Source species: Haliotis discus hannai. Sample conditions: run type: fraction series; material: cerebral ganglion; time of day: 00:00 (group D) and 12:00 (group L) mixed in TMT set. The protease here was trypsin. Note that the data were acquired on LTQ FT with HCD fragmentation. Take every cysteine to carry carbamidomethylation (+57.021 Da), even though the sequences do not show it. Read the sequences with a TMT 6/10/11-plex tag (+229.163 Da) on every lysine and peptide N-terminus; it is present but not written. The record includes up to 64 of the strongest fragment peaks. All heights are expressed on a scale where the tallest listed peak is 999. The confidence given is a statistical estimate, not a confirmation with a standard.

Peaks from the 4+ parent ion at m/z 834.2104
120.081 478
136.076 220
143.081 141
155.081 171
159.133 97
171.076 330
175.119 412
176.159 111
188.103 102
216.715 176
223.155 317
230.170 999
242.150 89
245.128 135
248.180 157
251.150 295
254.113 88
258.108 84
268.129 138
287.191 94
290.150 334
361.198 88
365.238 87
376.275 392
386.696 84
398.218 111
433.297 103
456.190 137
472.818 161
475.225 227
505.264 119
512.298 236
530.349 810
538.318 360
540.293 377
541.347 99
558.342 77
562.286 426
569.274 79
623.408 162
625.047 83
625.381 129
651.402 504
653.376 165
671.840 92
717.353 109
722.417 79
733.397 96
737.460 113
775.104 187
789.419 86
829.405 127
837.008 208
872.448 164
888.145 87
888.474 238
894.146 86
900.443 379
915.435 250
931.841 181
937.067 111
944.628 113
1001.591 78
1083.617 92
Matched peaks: 230.170: cleaved tag; 530.349: y3; 120.081: F immonium; 376.275: y1; 136.076: Y immonium; 472.818: y5(2+); 944.628: y5; 433.297: y2; 541.347: y6(2+)
Best hit: AAFLHIQNDGTYESIAQYHGKPGK at M+1 [55%]